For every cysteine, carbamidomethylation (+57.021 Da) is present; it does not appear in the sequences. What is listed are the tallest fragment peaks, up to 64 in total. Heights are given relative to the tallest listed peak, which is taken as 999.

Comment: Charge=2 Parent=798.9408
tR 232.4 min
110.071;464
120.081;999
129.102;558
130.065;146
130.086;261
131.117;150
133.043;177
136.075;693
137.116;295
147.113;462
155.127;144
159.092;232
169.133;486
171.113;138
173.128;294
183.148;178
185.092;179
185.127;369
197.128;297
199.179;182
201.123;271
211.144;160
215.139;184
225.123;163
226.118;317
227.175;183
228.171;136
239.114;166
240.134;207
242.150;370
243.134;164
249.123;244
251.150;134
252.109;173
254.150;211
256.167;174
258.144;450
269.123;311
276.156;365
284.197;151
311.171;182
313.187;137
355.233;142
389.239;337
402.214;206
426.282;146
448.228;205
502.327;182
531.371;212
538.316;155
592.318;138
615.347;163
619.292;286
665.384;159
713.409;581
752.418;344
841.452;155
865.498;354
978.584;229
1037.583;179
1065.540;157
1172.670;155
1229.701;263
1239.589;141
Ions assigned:
- 110.071: imm H
- 129.102: y_1-H2O+
- 130.086: y_1-NH3+
- 136.075: imm Y
- 147.113: y_1+
- 252.109: internal GGH
- 254.150: internal PVG
- 258.144: y_2-H2O+
- 269.123: b_3+
- 276.156: y_2+
- 311.171: internal PVGG
- 389.239: y_3+
- 448.228: internal PVGGH
- 502.327: y_4+
- 615.347: y_11++
- 619.292: b_7+
- 665.384: y_5+
- 713.409: y_13++
- 752.418: y_6+
- 865.498: y_7+
- 978.584: y_8+
- 1172.670: y_10+
- 1229.701: y_11+
Putative peptide: [Carbamyl]-GAPVGGHILSYLLEK
Match confidence: 99%
Next best: -
Precursor error: -0.1 ppm | Share of listed intensity explained: 45% | Cleavages seen: 12 of 14 | Source protein: Unconventional myosin-Ic (MYO1C, O00159) | Protein positions: 210-224 | Organism: Homo sapiens

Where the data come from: Sampled organism(s): Homo sapiens. The digest was prepared with trypsin. Ion dissociation was performed by HCD.